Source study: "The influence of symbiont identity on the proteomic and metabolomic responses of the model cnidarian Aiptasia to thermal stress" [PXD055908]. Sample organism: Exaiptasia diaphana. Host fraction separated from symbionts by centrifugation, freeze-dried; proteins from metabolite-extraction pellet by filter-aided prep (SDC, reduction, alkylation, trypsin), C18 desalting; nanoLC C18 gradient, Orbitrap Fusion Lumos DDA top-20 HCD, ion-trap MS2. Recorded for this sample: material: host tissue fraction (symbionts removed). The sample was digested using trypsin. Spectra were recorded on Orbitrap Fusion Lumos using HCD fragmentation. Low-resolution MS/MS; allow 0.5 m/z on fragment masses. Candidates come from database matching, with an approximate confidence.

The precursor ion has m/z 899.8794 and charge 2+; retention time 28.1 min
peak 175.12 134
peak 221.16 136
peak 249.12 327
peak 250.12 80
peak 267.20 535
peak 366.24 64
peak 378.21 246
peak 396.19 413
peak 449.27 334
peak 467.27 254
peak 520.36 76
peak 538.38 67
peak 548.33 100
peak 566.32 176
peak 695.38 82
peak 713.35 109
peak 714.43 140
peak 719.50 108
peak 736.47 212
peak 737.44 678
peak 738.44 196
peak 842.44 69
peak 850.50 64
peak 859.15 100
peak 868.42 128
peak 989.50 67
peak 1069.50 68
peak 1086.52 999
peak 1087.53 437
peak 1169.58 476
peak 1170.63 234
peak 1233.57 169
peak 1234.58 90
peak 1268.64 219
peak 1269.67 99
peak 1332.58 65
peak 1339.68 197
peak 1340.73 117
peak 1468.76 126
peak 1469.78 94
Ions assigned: 175.12: y1, 714.43: y5, 842.44: y6, 989.50: y7, 1086.52: y8, 1233.57: y9, 267.20: b2, 396.19: b3, 566.32: b5, 713.35: b6, 1069.50: y8-NH3, 249.12: b2-H2O, 378.21: b3-H2O, 449.27: b4-H2O, 548.33: b5-H2O, 695.38: b6-H2O, 538.38: a5, 467.27: b4 or y3, 1087.53: y8 isotope, 1234.58: y9 isotope
Sequence: EHEAVM(ox)PFQC(cam)SYER
Match probability: 0.99
Alternative assignments: none found
PTMs: oxidation on M6 and carbamidomethylation on C10; Molecular formula: C76H111N21O26S2; Calculated mass: 1797.7451 Da; Explained intensity: 58%; Backbone bonds with an ion: 8 of 13; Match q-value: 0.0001; Neutral mass: 1797.744 Da; Order not shown by the fragments: E1-H2, A4-V5, C10-E13